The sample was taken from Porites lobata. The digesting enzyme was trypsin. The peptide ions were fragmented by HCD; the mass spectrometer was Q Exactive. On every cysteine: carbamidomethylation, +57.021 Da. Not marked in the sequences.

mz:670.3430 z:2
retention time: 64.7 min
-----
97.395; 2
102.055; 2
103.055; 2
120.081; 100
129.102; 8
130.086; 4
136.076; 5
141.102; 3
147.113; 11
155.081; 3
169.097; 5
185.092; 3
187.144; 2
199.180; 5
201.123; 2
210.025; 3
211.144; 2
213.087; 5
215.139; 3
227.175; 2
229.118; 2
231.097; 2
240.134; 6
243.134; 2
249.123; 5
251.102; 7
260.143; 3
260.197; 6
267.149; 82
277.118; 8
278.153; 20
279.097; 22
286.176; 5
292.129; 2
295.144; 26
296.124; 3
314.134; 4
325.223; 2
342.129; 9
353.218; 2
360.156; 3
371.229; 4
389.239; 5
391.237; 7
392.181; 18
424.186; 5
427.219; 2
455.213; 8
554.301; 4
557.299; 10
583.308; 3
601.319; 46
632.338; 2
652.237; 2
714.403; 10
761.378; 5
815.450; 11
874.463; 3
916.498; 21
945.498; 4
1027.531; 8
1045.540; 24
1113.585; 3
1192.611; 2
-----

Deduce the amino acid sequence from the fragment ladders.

The precursor sits at m/z 670.3430 with charge 2+, so the neutral mass is 1338.671 Da.

The y-ion series, read from the C-terminus, with a start of 19.018 (water plus a proton):
y1 147.113: +128.095 = K
y2 260.197: +113.084 = L/I
y3 389.239: +129.042 = E
y5 601.319: +212.080 = tentatively D + P, order unknown
y6 714.403: +113.084 = L/I
y7 815.450: +101.047 = T
y8 916.498: +101.048 = T
y9 1045.540: +129.042 = E
y10 1192.611: +147.071 = F
The gap from the last y ion to the whole peptide (MH+) is 147.07, which corresponds to F

b fragments, read from the N-terminus, starting with one proton (1.007):
b2 295.144: +294.137 = a mass that would fit F + F
b3 424.186: +129.042 = E

Partial sequence: FFETTL<212.080>ELK. L is written for L/I.

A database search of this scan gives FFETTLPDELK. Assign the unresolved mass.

212.080 = PD (calculated 212.080)
Calculated mass 1338.671 Da; observed 1338.671 Da.

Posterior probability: 0.99
Annotation:
102.055  Imm-E
120.081  Imm-F
129.102  y1-18
130.086  y1-17
147.113  y1
185.092  int(PD-28)
187.144  int(TL-28)
211.144  int(LP)
213.087  int(PD)
215.139  int(TL)
231.097  int(ET)
243.134  int(EL)
249.123  int(FE-28)
260.197  y2
267.149  a2
277.118  int(FE)
295.144  b2
342.129  int(PDE)
371.229  y3-18
389.239  y3
424.186  b3
427.219  int(TLPD)
455.213  int(LPDE)
583.308  y5-18
601.319  y5
714.403  y6
815.450  y7
916.498  y8
1027.531  y9-18
1045.540  y9
1192.611  y10
Further peaks fit a co-eluting peptide: LIPAAIETAVEGR (2+), giving b2 227.175, y6 632.338, y7 761.378, y8 874.463, y9 945.498, y11 1113.585